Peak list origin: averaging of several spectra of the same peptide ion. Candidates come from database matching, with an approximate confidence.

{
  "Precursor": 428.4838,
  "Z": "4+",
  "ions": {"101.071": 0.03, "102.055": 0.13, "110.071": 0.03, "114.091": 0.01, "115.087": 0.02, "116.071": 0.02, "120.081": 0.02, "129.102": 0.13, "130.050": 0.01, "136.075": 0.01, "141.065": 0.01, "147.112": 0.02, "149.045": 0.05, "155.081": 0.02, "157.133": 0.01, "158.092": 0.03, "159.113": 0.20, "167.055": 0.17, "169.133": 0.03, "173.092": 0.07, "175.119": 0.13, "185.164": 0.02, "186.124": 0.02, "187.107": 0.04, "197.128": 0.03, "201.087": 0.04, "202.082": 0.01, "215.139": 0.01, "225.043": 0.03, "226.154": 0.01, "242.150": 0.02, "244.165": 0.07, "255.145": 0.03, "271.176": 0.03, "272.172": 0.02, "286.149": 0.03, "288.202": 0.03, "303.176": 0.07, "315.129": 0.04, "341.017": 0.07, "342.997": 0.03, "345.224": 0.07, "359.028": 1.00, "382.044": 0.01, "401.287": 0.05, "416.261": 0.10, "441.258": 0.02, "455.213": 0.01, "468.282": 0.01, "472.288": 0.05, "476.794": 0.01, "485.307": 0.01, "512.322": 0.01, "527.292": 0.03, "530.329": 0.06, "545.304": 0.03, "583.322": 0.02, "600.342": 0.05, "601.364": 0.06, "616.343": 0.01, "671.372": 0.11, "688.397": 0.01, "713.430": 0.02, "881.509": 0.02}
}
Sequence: KNHTIVSNESAEIIR
Match confidence: highly likely, 90%
Modifications: none | Molecular formula: C72H123N23O25 | Monoisotopic mass: 1709.9060 Da | Protein's organism: Escherichia coli | Stretches of unproven order: K1-E9
Fragment matches:
102.055: Imm-E
110.071: Imm-H
158.092: y1-NH3
175.119: y1
271.176: y2-NH3
288.202: y2
401.287: y3
512.322: y4-H2O
530.329: y4
601.364: y5
671.372: y6-NH3
688.397: y6

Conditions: The origin of the sample is Escherichia coli. The data were collected using HCD fragmentation.